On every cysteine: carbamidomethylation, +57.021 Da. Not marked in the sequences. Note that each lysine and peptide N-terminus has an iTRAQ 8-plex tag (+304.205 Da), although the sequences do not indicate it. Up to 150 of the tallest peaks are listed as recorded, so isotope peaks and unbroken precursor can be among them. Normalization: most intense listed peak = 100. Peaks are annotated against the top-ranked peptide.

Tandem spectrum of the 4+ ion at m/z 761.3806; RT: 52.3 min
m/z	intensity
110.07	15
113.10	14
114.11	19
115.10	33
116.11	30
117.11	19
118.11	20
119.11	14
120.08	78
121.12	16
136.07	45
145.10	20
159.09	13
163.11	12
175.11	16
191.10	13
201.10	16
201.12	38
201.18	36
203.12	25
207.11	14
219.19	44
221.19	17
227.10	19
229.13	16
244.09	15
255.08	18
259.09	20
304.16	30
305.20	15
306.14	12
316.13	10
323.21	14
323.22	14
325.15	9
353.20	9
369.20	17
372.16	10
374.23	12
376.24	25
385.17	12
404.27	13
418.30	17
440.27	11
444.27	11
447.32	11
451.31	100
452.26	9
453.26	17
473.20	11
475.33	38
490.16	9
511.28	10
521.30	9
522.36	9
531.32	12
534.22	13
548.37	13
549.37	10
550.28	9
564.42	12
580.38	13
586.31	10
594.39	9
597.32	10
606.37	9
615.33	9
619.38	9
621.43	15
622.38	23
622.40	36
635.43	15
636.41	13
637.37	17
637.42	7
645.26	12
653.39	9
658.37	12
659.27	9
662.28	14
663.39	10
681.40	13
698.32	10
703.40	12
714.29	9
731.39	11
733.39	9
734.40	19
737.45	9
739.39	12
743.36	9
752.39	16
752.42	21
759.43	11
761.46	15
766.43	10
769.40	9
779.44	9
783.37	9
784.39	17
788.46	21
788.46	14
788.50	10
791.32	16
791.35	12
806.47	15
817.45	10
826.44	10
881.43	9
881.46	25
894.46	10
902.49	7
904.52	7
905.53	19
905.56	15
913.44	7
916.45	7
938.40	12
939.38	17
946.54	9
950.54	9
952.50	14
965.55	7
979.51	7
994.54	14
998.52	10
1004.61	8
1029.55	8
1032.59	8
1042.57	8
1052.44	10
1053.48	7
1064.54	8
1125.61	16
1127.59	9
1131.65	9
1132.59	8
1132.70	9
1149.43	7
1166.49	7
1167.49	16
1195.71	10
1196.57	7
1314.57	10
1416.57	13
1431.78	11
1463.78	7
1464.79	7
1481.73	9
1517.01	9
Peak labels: {"451.31": "y1", "475.33": "b2", "622.40": "b3", "115.10": "reporter", "116.11": "reporter", "376.24": "b1", "788.46": "b5-H2O", "118.11": "reporter", "114.11": "reporter", "117.11": "reporter", "905.53": "b6", "734.40": "y4-NH3", "637.37": "y3", "121.12": "reporter", "806.47": "b5", "113.10": "reporter", "119.11": "reporter", "447.32": "a2", "594.39": "a3", "619.38": "y3-H2O", "1004.61": "b7"}
First choice: AVFPSVVGAIDQMDIDEAENGEK
Est. probability: 90%
Calculated monoisotopic mass: 3041.5477 Da
Precursor mass error: -17.9 ppm
Intensity explained: 22%
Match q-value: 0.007
Precursor neutral mass: 3041.493 Da
Stretches of unproven order: P4-S5, G8-N20, G21-E22

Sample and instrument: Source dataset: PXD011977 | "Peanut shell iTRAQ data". Species: Arachis hypogaea. Sample details: run type: fraction series; material: shell; extract: high-pH reversed-phase peptide fraction; itraq channels: mixed treatment conditions. The digestion used trypsin. Analysis was carried out on TripleTOF 5600.